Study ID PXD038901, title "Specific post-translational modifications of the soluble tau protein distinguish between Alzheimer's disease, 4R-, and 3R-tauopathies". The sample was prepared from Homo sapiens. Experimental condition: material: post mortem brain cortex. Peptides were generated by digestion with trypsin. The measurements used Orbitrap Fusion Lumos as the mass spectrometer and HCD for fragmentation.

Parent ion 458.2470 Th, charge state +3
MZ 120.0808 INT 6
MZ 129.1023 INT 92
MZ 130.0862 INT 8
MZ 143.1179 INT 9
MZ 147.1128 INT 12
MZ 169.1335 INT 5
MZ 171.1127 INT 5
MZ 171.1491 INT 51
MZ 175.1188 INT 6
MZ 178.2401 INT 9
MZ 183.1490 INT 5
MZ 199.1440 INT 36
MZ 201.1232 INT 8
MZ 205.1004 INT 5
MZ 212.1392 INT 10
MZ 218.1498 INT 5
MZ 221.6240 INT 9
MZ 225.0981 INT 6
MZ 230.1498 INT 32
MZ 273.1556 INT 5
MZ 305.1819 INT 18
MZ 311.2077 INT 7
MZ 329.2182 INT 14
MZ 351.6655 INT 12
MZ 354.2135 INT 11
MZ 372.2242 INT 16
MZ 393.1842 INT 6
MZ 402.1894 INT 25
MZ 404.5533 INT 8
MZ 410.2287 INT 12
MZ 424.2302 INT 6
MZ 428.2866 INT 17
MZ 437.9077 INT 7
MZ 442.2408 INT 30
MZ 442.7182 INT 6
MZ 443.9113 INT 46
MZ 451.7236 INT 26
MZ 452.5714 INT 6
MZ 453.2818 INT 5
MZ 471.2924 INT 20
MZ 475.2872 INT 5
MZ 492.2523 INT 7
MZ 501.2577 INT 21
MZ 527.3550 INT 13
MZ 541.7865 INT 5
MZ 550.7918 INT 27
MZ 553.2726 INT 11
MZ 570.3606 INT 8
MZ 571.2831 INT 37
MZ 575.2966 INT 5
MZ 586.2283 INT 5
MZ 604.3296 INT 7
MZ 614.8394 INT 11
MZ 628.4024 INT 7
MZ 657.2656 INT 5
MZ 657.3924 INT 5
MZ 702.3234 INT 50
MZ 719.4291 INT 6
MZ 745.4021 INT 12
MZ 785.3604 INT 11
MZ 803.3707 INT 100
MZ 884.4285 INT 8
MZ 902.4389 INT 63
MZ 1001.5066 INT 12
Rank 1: (+43.01)-TKVVVTMEHSAK - favoured / TK(+43.01)VVVTMEHSAK - outside chance
Fragment ions (first sequence):
147.1128,y1 +K
218.1498,y2 +A
305.1819,y3 +S
442.2408,y4 +H
221.6240,y4++
571.2831,y5 +E
702.3234,y6 +M
351.6655,y6++
803.3707,y7 +T
402.1894,y7++
902.4389,y8 +V
451.7236,y8++
1001.5066,y9 +V
501.2577,y9++
550.7918,y10++ +V
614.8394,y11++ +K
410.2287,y11+++
273.1556,b2 +(+43.01)-TK
372.2242,b3 +V
471.2924,b4 +V
570.3606,b5 +V
129.1023,y1-H2O
130.0862,y1-NH3
201.1232,y2-NH3
424.2302,y4-H2O
553.2726,y5-H2O
785.3604,y7-H2O
393.1842,y7-H2O++
884.4285,y8-H2O
442.7182,y8-H2O++
492.2523,y9-H2O++
541.7865,y10-H2O++
354.2135,b3-H2O
453.2818,b4-H2O
452.5714,p-NH3+++
171.1491,VV-CO internal
199.1440,VV internal
225.0981,HS internal